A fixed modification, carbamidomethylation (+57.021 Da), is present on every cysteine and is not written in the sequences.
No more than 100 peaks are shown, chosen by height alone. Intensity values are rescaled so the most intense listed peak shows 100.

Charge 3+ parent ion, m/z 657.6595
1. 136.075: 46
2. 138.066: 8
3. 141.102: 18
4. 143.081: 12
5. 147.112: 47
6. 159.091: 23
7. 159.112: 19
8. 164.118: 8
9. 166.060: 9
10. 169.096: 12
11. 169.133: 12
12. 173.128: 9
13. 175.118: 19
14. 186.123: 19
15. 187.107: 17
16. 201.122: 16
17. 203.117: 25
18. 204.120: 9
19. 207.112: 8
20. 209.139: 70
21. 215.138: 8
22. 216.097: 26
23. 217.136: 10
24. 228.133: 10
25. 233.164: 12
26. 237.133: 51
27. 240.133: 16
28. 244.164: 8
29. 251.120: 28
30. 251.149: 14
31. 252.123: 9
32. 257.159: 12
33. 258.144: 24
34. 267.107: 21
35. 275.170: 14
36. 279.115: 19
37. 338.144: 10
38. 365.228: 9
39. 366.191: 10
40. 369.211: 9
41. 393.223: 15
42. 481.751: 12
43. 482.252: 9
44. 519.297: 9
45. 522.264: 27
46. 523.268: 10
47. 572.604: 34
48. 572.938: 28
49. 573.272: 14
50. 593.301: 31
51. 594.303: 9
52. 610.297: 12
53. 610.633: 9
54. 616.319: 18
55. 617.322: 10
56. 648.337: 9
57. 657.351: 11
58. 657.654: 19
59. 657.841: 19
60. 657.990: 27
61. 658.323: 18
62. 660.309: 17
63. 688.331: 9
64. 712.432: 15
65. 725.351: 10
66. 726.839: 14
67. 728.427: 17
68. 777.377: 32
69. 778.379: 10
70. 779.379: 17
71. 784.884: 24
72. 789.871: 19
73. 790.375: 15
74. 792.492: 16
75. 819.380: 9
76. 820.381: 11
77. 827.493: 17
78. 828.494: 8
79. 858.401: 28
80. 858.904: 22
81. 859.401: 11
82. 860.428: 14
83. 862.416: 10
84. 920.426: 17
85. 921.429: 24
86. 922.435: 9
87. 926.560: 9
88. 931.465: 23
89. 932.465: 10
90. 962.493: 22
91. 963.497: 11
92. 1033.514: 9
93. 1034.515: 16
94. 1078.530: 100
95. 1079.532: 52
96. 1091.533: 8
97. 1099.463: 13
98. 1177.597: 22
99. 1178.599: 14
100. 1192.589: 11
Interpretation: AAIHEAWTEGKEEMLQK
Confidence in the match: almost certain, 99%
Mods: none; Chemical formula: C86H135N23O28S; Error: -0.0 ppm; Protein: Actinin, alpha 1 (ACTN1, A0A671YBY3); Protein's organism: Sparus aurata; Neutral mass: 1969.957 Da; Order not fixed by the main ion series: G10-K11, M14-L15
Interpreted peaks: y1+ = 147.112; y2+ = 275.170; y4+ = 519.297; y5+ = 648.337; y6+ = 777.377; y8+ = 962.493; y8++ = 481.751; y9+ = 1091.533; y10+ = 1192.589; y12++ = 725.351; y13++ = 789.871; y14++ = 858.401; y14+++ = 572.604; y15+++ = 610.297; b2+ = 143.081; b4+ = 393.223; b5+ = 522.264; b6+ = 593.301; b7+ = 779.379; b13++ = 726.839; y2-H2O+ = 257.159; y2-NH3+ = 258.144; b8-H2O+ = 862.416; a4+ = 365.228; parent+++ = 657.654; int HEA = 338.144; Imm-W = 159.091; y8++ 13C = 482.252; b5+ 13C = 523.268; y14+++ 13C = 572.938; y14+++ 13C2 = 573.272; b6+ 13C = 594.303; y15+++ 13C = 610.633; parent+++ 13C = 657.990; parent+++ 13C2 = 658.323; y6+ 13C = 778.379; y13++ 13C = 790.375; y14++ 13C = 858.904; y14++ 13C2 = 859.401; y8+ 13C = 963.497

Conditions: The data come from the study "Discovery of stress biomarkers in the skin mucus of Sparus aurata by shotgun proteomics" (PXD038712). Sample species: Sparus aurata. Recorded for this sample: material: skin mucus; treatment: hypoxia. Digest: trypsin. The data come from Q Exactive.